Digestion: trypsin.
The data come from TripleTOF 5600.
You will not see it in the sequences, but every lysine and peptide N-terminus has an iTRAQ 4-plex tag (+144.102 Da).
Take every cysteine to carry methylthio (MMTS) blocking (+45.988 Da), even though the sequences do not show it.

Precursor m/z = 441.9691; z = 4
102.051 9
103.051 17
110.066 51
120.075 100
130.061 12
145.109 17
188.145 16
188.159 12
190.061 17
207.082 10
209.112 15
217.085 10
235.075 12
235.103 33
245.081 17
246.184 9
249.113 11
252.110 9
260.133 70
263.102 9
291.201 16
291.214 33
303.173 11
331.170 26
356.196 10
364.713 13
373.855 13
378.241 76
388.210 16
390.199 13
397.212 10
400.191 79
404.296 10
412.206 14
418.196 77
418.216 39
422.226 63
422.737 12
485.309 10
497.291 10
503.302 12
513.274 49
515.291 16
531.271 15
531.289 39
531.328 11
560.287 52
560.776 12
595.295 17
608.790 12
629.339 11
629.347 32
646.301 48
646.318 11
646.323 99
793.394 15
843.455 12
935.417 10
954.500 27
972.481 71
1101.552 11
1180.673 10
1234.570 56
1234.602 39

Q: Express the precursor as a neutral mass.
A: 1763.847 Da, from (m/z − 1.00728) × 4.

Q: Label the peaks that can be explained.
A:
mz,ion
400.19,b3-H2O
378.24,y2
972.48,y7
260.13,b1
422.23,y6++
1234.57,y9
560.29,y8++
513.27,b4-H2O
531.29,b4
291.21,y1
629.35,y4
331.17,b2
145.11,cleaved tag
793.39,b6
412.21,y9+++
364.71,y5++
373.86,y8+++
843.46,y6
608.79,y9-H2O++
303.17,a2
646.32,b5
1101.55,y8-H2O
497.29,y3-H2O
356.20,y5-NH3++
252.11,int NH
263.10,int DF

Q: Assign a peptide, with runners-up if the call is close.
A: DASIDFEDVNHSK
Estimated probability: 99%

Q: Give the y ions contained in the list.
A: y1, y2, y4, y5, y6, y7, y8 and y9.